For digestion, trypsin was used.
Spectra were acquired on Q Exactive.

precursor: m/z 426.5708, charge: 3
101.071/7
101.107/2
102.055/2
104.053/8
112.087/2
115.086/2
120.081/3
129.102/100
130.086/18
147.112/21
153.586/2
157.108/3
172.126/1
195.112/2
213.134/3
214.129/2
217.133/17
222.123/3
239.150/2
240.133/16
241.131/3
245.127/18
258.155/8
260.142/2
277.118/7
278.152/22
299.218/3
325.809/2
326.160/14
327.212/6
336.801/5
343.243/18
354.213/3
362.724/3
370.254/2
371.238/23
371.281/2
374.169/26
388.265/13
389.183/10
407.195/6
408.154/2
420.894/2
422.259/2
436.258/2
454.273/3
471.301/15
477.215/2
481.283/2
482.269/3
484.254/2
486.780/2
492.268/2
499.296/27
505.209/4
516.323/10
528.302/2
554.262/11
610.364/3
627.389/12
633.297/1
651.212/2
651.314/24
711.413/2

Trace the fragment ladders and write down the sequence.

The 3+ precursor ion, m/z 426.5708, has neutral mass 1276.691 Da.

y-ion series, C-terminus onward, starting at 19.018 (water plus a proton):
y1 147.112: +128.094 = K
y2 278.152: +131.040 = M
y3 407.195: +129.043 = E
y4 554.262: +147.067 = F
y5 651.314: +97.052 = P
Delta (MH+ - last y): 626.38 = a gap of unknown composition

b ions: N-terminus first, starting mass one proton (1.007):
b2 258.155: +257.148 = possibly E + K, or R + T (order not shown)
b3 371.238: +113.083 = L/I
b4 499.296: +128.058 = Q
b5 627.389: +128.093 = K

Together the steps give (257.148 Da)LQKPFEMK, with each open stretch written as its mass. Read L as L or I.

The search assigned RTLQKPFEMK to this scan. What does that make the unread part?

- RT: calculated 257.149, observed 257.148
Peptide mass: 1276.696 Da (calculated).

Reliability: almost certain, 99%
Matched peaks: 147.112: y1 +K; 278.152: y2 +M; 407.195: y3 +E; 554.262: y4 +F; 651.314: y5 +P; 326.160: y5++; 258.155: b2 +RT; 371.238: b3 +L; 499.296: b4 +Q; 627.389: b5 +K; 362.724: b6++ +P; 436.258: b7++ +F; 129.102: y1-H2O; 130.086: y1-NH3; 260.142: y2-H2O; 389.183: y3-H2O; 633.297: y5-H2O; 241.131: b2-NH3; 354.213: b3-NH3; 481.283: b4-H2O; 482.269: b4-NH3; 610.364: b5-NH3; 492.268: b8-NH3++; 343.243: a3; 471.301: a4; 420.894: prec-NH3+++; 217.133: int PF-CO; 245.127: int PF; 277.118: int FE; 374.169: int PFE; 408.154: int FEM; 505.209: int PFEM; 101.071: imm Q; 101.107: imm K; 102.055: imm E; 104.053: imm M; 112.087: imm R-NH3; 120.081: imm F